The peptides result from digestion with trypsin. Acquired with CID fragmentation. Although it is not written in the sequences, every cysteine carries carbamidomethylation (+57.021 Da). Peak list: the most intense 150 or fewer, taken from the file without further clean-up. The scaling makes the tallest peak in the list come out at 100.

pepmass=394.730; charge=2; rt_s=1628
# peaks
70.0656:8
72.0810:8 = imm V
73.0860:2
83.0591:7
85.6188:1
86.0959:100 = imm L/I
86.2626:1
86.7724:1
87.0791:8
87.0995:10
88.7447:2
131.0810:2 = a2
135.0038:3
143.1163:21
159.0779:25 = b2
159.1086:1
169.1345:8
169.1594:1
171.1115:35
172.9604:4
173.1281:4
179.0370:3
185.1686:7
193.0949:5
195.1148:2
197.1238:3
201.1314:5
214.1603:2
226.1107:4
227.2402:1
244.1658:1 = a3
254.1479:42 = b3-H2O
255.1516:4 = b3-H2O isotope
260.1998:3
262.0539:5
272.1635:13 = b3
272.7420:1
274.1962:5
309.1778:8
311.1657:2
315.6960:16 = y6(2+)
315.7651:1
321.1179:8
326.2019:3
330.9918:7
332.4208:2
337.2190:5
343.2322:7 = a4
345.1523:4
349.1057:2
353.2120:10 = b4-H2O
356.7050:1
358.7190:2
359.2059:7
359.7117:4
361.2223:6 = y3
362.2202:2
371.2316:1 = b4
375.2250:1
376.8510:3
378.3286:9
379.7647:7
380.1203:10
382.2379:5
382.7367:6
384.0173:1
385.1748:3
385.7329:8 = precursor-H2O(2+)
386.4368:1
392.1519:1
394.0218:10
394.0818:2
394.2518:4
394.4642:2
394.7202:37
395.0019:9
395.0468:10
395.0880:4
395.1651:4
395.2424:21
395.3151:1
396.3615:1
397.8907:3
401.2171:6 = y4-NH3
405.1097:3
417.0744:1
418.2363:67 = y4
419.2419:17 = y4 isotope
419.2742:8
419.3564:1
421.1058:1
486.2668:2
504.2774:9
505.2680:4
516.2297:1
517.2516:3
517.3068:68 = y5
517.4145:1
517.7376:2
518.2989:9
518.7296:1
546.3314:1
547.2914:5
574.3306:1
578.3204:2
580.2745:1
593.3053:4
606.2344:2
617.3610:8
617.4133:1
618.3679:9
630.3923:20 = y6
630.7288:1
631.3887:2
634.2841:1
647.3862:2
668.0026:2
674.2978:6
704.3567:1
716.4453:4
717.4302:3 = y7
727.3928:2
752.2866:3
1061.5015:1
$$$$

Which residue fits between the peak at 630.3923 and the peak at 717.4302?
The match is serine (S): gap 87.0379, residue mass 87.0320.

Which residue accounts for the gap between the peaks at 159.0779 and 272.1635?
A gap of 113.0856 fits leucine or isoleucine (L/I), residue mass 113.0841.

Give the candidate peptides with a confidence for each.
ASIVGSVR
Match confidence: 0.90

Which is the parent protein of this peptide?
Cation transporter (mnhE, I3R3H2), residues 55 to 62.

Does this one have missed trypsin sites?
Count: 0.

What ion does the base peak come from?
The signal at m/z 86.0959 corresponds to imm L/I, namely the immonium ion of leucine or isoleucine.